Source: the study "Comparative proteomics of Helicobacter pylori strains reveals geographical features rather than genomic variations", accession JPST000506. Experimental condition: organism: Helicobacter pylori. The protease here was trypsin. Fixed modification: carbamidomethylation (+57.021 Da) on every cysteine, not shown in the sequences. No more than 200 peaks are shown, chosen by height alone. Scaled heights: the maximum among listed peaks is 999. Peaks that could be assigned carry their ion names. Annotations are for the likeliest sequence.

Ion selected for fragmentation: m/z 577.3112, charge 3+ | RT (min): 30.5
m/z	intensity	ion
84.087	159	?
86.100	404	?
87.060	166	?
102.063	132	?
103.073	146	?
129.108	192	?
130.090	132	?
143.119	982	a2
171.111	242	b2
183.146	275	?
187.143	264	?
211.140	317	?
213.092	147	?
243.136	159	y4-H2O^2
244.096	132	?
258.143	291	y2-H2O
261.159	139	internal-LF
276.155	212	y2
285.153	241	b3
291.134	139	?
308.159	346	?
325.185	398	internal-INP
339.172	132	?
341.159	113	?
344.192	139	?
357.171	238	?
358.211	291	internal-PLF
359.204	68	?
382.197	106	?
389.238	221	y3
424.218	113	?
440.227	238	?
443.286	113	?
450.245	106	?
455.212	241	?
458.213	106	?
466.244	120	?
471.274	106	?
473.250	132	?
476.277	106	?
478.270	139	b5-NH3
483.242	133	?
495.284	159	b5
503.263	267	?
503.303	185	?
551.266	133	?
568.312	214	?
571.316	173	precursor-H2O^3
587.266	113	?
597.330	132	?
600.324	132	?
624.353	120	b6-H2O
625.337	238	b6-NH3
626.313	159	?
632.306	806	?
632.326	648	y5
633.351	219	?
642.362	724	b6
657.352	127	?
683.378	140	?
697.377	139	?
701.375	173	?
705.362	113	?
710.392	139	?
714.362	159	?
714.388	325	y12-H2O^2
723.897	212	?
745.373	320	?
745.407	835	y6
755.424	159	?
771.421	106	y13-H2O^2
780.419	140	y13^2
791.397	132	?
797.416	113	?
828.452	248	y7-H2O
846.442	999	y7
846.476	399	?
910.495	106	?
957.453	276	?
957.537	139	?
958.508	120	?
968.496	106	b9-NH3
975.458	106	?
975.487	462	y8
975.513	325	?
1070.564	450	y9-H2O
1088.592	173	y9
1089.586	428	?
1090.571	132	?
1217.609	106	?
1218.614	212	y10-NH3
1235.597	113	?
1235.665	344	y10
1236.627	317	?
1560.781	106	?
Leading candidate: GINPLFLETLENLEK 99%
Modified residues: none
Monoisotopic mass: 1728.9298 Da
Cleavages seen: 10 of 14
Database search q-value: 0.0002
Protein: Phosphogluconate dehydratase (edd, P56111)
Organism: Helicobacter pylori